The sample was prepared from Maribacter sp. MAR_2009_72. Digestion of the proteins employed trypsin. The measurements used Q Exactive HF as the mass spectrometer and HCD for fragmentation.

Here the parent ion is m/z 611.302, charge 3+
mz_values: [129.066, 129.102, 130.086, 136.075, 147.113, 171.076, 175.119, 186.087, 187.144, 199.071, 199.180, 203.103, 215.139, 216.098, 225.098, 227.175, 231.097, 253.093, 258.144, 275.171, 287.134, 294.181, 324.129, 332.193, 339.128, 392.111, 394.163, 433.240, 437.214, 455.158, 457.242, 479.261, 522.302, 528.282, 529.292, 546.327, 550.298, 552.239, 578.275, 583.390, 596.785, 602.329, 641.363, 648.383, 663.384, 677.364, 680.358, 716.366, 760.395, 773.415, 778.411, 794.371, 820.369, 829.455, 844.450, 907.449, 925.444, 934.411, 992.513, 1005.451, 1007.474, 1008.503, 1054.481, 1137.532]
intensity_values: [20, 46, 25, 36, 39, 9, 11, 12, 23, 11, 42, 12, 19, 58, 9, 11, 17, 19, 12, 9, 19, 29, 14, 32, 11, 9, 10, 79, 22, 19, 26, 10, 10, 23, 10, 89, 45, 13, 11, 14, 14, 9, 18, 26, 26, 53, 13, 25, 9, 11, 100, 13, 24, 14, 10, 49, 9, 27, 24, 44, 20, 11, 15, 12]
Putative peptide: LIDHAIDEM[Oxidation]TMITGQK, near certain
Chemical formula: C77H130N20O27S2
Calculated mass: 1830.8856 Da
Bonds covered: 13 of 15
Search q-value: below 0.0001
Measured neutral mass: 1830.884 Da
Fragment assignments: 129.102 = y1-H2O | 130.086 = y1-NH3 | 147.113 = y1 | 186.087 = internal GQ | 187.144 = internal IT-CO | 199.180 = a2 | 215.139 = internal IT | 225.098 = internal DH-CO | 227.175 = b2 | 253.093 = internal DH | 258.144 = y2-NH3 | 275.171 = y2 | 287.134 = internal TGQ | 324.129 = internal DHA | 332.193 = y3 | 392.111 = internal DEM[Oxidation] | 433.240 = y4 | 437.214 = internal IDHA | 479.261 = b4 | 522.302 = a5 | 529.292 = y5-NH3 | 546.327 = y5 | 550.298 = b5 | 578.275 = b10++ | 663.384 = b6 | 677.364 = y6 | 760.395 = b7-H2O | 778.411 = b7 | 907.449 = b8 | 925.444 = y8 | 1054.481 = b9 | 1137.532 = b10-H2O